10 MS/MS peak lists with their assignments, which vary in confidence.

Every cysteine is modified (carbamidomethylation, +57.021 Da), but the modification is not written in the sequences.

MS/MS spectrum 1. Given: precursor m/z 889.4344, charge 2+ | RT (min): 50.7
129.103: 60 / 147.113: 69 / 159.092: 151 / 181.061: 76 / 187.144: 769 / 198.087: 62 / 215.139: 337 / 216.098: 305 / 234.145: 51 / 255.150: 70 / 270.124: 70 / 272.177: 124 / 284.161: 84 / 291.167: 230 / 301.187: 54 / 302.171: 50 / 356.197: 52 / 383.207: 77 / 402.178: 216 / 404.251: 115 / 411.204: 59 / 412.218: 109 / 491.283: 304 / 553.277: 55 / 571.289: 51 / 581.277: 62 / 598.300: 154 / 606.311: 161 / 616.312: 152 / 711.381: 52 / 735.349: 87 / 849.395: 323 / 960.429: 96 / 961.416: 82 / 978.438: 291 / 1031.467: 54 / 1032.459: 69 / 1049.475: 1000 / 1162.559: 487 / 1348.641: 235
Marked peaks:
| m/z | ion |
|---|---|
| 129.103 | y1-H2O |
| 147.113 | y1 |
| 159.092 | Imm-W |
| 187.144 | a2 |
| 198.087 | internal SQ-H2O |
| 215.139 | b2 |
| 216.098 | internal SQ |
| 234.145 | y2 |
| 284.161 | b3-H2O |
| 291.167 | y3 |
| 302.171 | b3 |
| 402.178 | internal SQW |
| 404.251 | y4 |
| 412.218 | b4-H2O |
| 491.283 | y5 |
| 598.300 | b5-H2O |
| 606.311 | y6 |
| 616.312 | b5 |
| 711.381 | b6-H2O |
| 735.349 | y7 |
| 849.395 | y8 |
| 960.429 | y9-H2O |
| 961.416 | y9-NH3 |
| 978.438 | y9 |
| 1031.467 | y10-H2O |
| 1032.459 | y10-NH3 |
| 1049.475 | y10 |
| 1162.559 | y11 |
| 1348.641 | y12 |
Rank 1: TLSQWIAENQ(deam)DSLGSK (90%) / TLSQWIAEN(deam)QDSLGSK (5%)
Calculated mass: 1776.8530 Da
Bond coverage: 14 of 15

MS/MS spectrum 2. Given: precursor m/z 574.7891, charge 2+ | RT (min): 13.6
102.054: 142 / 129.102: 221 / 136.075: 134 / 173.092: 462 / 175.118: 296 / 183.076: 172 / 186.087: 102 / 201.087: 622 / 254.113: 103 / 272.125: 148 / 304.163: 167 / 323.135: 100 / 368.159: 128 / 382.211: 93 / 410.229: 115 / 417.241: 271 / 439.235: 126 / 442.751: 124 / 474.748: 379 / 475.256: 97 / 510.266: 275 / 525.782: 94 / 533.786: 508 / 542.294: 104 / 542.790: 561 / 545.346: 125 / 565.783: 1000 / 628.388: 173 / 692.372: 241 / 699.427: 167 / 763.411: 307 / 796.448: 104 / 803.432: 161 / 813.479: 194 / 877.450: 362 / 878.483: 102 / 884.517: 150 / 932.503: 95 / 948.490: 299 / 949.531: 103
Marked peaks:
| m/z | ion |
|---|---|
| 102.054 | a1 |
| 173.092 | a2 |
| 175.118 | y1 |
| 183.076 | b2-H2O |
| 186.087 | internal AN |
| 201.087 | b2 |
| 254.113 | b3-H2O |
| 272.125 | b3 |
| 304.163 | y2 |
| 368.159 | b4-H2O |
| 382.211 | y6^2+ |
| 417.241 | y3 |
| 439.235 | y7^2+ |
| 442.751 | y8-CH4SO^2+ |
| 474.748 | y8^2+ |
| 510.266 | y9^2+ |
| 542.790 | parent-CH4SO^2+ |
| 545.346 | y4 |
| 565.783 | parent-H2O^2+ |
| 692.372 | y5 |
| 763.411 | y6 |
| 877.450 | y7 |
| 948.490 | y8 |
Rank 1: EAANAM(ox)KLER (99%)
Calculated mass: 1147.5656 Da
Bond coverage: 9 of 9

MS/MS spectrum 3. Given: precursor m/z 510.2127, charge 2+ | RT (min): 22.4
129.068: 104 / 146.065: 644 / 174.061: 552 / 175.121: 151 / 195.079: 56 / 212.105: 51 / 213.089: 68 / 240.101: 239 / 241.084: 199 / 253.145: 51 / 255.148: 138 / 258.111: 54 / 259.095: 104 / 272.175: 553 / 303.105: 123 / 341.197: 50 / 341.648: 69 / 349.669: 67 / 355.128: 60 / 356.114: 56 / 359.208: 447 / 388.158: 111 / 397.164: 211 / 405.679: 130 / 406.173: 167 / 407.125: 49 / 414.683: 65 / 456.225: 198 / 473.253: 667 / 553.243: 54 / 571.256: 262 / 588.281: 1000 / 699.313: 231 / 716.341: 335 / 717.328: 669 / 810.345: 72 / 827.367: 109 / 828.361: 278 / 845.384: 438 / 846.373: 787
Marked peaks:
| m/z | ion |
|---|---|
| 175.121 | y1 |
| 240.101 | internal EQ-H2O |
| 255.148 | y2-NH3 |
| 258.111 | internal EQ |
| 272.175 | y2 |
| 341.197 | y3-H2O |
| 349.669 | y6-H2O^2+ |
| 359.208 | y3 |
| 414.683 | y7-NH3^2+ |
| 456.225 | y4-NH3 |
| 473.253 | y4 |
| 571.256 | y5-NH3 |
| 588.281 | y5 |
| 699.313 | y6-NH3 |
| 716.341 | y6 |
| 827.367 | y7-H2O |
| 828.361 | y7-NH3 |
| 845.384 | y7 |
Rank 1: (carb)-MEQDNSPR (90%)
Calculated mass: 1018.4138 Da
Bond coverage: 7 of 7

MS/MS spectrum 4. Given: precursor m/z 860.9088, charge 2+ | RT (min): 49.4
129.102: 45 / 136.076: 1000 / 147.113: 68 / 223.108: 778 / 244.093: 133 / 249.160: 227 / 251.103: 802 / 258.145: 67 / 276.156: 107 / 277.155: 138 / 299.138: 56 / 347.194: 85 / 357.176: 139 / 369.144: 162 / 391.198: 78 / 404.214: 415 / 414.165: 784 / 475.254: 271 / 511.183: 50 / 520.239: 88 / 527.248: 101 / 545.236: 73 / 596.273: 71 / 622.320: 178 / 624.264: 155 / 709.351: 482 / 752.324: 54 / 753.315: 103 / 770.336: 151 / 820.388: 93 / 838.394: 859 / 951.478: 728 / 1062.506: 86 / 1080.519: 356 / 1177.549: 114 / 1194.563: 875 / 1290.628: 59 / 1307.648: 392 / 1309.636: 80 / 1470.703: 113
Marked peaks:
| m/z | ion |
|---|---|
| 129.102 | y1-H2O |
| 136.076 | Imm-Y |
| 147.113 | y1 |
| 223.108 | a2 |
| 244.093 | internal NE |
| 249.160 | internal YL-CO |
| 251.103 | b2 |
| 258.145 | y2-H2O |
| 276.156 | y2 |
| 277.155 | internal YL |
| 347.194 | y3 |
| 357.176 | internal LNE |
| 391.198 | internal YLN |
| 404.214 | y4 |
| 414.165 | b3 |
| 475.254 | y5 |
| 520.239 | internal YLNE |
| 527.248 | b4 |
| 622.320 | y6 |
| 624.264 | b5-NH3 |
| 709.351 | y7 |
| 752.324 | b6-H2O |
| 753.315 | b6-NH3 |
| 770.336 | b6 |
| 820.388 | y8-H2O |
| 838.394 | y8 |
| 951.478 | y9 |
| 1062.506 | y10-H2O |
| 1080.519 | y10 |
| 1194.563 | y11 |
| 1290.628 | y12-NH3 |
| 1307.648 | y12 |
| 1470.703 | y13 |
Rank 1: SYYLNEIQ(deam)SFAGAEK (99%)
Calculated mass: 1719.7992 Da
Bond coverage: 13 of 14

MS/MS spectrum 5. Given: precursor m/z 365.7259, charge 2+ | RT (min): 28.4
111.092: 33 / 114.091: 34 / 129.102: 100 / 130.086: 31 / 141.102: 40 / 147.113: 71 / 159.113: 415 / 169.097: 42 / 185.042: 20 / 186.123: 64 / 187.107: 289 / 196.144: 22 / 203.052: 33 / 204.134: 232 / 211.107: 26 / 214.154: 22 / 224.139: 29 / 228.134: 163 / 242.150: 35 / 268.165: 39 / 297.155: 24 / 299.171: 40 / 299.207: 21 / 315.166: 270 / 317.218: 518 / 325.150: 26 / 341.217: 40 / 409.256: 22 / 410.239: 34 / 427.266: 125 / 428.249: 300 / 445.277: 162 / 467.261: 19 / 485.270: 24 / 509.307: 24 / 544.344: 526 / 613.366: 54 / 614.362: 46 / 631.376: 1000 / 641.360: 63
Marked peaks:
| m/z | ion |
|---|---|
| 129.102 | y1-H2O |
| 130.086 | y1-NH3 |
| 147.113 | y1 |
| 159.113 | a2 |
| 169.097 | b2-H2O |
| 186.123 | y2-H2O |
| 187.107 | b2 |
| 204.134 | y2 |
| 214.154 | internal QL-CO |
| 228.134 | internal VQ |
| 242.150 | internal QL |
| 268.165 | b3-H2O |
| 297.155 | internal SVQ-H2O |
| 299.171 | internal QLG |
| 299.207 | y3-H2O |
| 315.166 | internal SVQ |
| 317.218 | y3 |
| 341.217 | internal VQL |
| 427.266 | y4-H2O |
| 428.249 | y4-NH3 |
| 445.277 | y4 |
| 509.307 | b5-H2O |
| 544.344 | y5 |
| 613.366 | y6-H2O |
| 631.376 | y6 |
Rank 1: VSVQLGK (99%)
Calculated mass: 729.4385 Da
Bond coverage: 6 of 6

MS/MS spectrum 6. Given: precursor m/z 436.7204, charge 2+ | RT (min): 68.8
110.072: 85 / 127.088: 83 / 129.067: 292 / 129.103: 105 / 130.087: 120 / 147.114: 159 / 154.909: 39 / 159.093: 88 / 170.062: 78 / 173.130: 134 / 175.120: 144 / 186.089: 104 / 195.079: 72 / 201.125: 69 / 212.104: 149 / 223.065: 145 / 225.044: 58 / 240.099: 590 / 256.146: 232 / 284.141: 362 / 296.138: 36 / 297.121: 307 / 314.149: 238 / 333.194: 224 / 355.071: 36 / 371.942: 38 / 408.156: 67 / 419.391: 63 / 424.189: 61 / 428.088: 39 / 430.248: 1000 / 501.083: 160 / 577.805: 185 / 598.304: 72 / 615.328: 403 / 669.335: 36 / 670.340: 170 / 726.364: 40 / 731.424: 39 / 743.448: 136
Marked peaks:
| m/z | ion |
|---|---|
| 129.103 | y1-H2O |
| 130.087 | y1-NH3 |
| 147.114 | y1 |
| 159.093 | Imm-W |
| 186.089 | internal QG |
| 240.099 | b2-H2O |
| 256.146 | internal PW-CO |
| 284.141 | internal PW |
| 297.121 | b3-H2O |
| 314.149 | internal QGQ |
| 333.194 | y2 |
| 430.248 | y3 |
| 598.304 | y5-NH3 |
| 615.328 | y5 |
| 726.364 | y6-NH3 |
Rank 1: EQGQPWK (95%)
Calculated mass: 871.4188 Da
Bond coverage: 4 of 6

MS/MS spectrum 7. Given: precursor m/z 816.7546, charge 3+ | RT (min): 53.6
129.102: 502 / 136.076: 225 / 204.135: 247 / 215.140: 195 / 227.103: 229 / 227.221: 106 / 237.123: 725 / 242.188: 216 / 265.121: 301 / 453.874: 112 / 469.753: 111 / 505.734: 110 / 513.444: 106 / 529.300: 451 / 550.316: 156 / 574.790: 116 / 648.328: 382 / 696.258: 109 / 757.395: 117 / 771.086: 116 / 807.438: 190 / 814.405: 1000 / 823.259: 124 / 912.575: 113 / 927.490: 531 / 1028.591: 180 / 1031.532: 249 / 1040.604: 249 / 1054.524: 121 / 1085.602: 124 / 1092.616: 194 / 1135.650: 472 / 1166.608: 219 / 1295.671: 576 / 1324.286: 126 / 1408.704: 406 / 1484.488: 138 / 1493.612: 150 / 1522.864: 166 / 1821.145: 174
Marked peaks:
| m/z | ion |
|---|---|
| 129.102 | y1-H2O |
| 136.076 | Imm-Y |
| 204.135 | y2 |
| 215.140 | internal IT |
| 227.103 | internal PE |
| 237.123 | a2 |
| 265.121 | b2 |
| 529.300 | y5 |
| 574.790 | b10-H2O^2+ |
| 757.395 | y7 |
| 814.405 | y8 |
| 927.490 | y9 |
| 1135.650 | y11-H2O |
| 1408.704 | b12 |
Rank 1: TYESSDRITLELLIGNNPEVGK (90%)
Calculated mass: 2447.2544 Da
Bond coverage: 7 of 21

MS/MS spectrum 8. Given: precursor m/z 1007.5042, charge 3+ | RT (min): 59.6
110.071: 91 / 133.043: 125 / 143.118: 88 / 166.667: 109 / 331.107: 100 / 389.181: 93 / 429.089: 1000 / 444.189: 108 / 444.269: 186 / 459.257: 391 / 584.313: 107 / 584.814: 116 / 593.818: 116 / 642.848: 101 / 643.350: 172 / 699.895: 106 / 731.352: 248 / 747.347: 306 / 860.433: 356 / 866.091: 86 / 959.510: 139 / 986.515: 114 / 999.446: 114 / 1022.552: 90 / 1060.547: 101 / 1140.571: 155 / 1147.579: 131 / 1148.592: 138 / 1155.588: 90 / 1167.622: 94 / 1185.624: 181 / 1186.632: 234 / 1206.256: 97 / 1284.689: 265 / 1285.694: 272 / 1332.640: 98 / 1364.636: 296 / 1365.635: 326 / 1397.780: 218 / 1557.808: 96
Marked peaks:
| m/z | ion |
|---|---|
| 110.071 | Imm-H |
| 133.043 | Imm-C(cam) |
| 459.257 | y5 |
| 584.313 | b11-H2O^2+ |
| 584.814 | b11-NH3^2+ |
| 642.848 | b12^2+ |
| 747.347 | y7 |
| 860.433 | y8 |
| 959.510 | y9 |
| 1060.547 | y10 |
| 1147.579 | y11 |
| 1148.592 | y11 M+1 |
| 1167.622 | b11-H2O |
| 1185.624 | b11 |
| 1186.632 | b11 M+1 |
| 1284.689 | b12 |
| 1285.694 | b12 M+1 |
| 1364.636 | y13 |
| 1365.635 | y13 M+1 |
| 1397.780 | b13 |
| 1557.808 | b14 |
Rank 1: ITTVFSHAQTVVLCVGCSTVLCQPTGGK (90%)
Calculated mass: 3019.4929 Da
Bond coverage: 11 of 27

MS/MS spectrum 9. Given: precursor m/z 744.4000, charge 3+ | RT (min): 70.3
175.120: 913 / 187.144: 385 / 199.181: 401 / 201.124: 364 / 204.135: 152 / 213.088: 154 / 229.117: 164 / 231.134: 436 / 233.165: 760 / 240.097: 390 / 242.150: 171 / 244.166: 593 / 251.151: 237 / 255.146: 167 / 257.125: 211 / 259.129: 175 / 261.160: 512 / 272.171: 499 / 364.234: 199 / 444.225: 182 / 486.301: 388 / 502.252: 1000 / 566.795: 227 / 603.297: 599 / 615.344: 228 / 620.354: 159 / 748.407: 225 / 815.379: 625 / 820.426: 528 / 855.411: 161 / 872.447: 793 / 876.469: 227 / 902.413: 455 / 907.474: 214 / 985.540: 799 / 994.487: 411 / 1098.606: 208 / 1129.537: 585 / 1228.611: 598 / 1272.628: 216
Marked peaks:
| m/z | ion |
|---|---|
| 175.120 | y1 |
| 251.151 | b2 |
| 255.146 | y2-NH3 |
| 272.171 | y2 |
| 364.234 | b3 |
| 486.301 | y4 |
| 566.795 | b9^2+ |
| 615.344 | y5 |
| 620.354 | b5 |
| 748.407 | b6 |
| 855.411 | y7-NH3 |
| 872.447 | y7 |
| 876.469 | b7 |
| 985.540 | y8 |
| 1098.606 | y9 |
Rank 1: IHLQQQQQQLLQEETLPR with an M+1 precursor (80%)

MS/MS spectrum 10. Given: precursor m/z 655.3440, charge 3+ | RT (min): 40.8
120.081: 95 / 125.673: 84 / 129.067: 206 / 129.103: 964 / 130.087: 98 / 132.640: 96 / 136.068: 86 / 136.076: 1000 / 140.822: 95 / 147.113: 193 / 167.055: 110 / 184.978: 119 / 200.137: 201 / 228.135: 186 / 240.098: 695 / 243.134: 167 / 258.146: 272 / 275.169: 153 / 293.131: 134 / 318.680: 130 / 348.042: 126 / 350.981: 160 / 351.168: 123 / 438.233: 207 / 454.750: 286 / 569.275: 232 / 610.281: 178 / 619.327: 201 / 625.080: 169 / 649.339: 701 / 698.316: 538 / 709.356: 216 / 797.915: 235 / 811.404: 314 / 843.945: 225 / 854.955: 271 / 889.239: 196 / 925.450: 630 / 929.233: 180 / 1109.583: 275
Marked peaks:
| m/z | ion |
|---|---|
| 129.103 | y1-H2O |
| 130.087 | y1-NH3 |
| 136.076 | Imm-Y |
| 147.113 | y1 |
| 200.137 | internal KA |
| 228.135 | internal IN |
| 240.098 | b2-NH3 |
| 243.134 | internal LE |
| 258.146 | y2-NH3 |
| 275.169 | y2 |
| 438.233 | y3 |
| 454.750 | b8-H2O^2+ |
| 569.275 | y4 |
| 610.281 | b5-H2O |
| 619.327 | y10^2+ |
| 649.339 | parent-H2O^3+ |
| 698.316 | y5 |
| 709.356 | b6-H2O |
| 797.915 | y13^2+ |
| 811.404 | y6 |
| 925.450 | y7 |
| 1109.583 | y9 |
Rank 1: QQLEEVKAINIEMYQK (99%)
Calculated mass: 1963.0085 Da
Bond coverage: 10 of 15

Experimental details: The analysed material came from Homo sapiens. Enzymatic digestion was performed using trypsin. Frag. method: HCD.